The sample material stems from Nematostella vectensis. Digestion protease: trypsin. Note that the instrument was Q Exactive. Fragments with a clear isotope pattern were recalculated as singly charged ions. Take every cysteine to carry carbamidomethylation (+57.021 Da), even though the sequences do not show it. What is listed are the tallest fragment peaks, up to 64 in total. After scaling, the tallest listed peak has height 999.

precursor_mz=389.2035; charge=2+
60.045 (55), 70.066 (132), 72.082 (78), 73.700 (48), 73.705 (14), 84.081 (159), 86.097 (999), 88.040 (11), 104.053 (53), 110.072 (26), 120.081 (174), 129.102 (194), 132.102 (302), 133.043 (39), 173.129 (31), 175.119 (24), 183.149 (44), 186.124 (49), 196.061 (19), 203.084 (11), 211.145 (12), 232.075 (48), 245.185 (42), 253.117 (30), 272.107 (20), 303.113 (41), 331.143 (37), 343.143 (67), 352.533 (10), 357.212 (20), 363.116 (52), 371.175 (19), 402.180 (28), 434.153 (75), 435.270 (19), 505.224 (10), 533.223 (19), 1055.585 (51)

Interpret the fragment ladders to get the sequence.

The precursor, m/z 389.2035 with charge state 2+, has neutral mass 776.392 Da.

b series (read from the N-terminus; start 1.007, a proton):
b2 203.084: +202.077 = possibly A + M, or D + S, or T + T
b3 363.116: +160.032 = C(+57.02)
b4 434.153: +71.037 = A
b5 533.223: +99.070 = V
Step from the last b ion to MH+ less water: 226.17 = possibly L/I + L/I

Putting the steps together: [gap 202.077]CAV[gap 226.17]. This is not a full sequence.

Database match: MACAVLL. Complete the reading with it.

202.077: MA, 202.078 by calculation
226.17: LL, 226.168 by calculation
The whole peptide comes to 776.392 Da, against 776.392 measured.

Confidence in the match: good, 95%
What each peak is:
  72.082 imm V
  86.097 imm L/I
  104.053 imm M
  132.102 y1
  133.043 imm C(cam)
  203.084 b2
  232.075 int AC
  245.185 y2
  303.113 int ACA
  331.143 int CAV
  363.116 b3
  402.180 int ACAV
  434.153 b4
  505.224 a5
  533.223 b5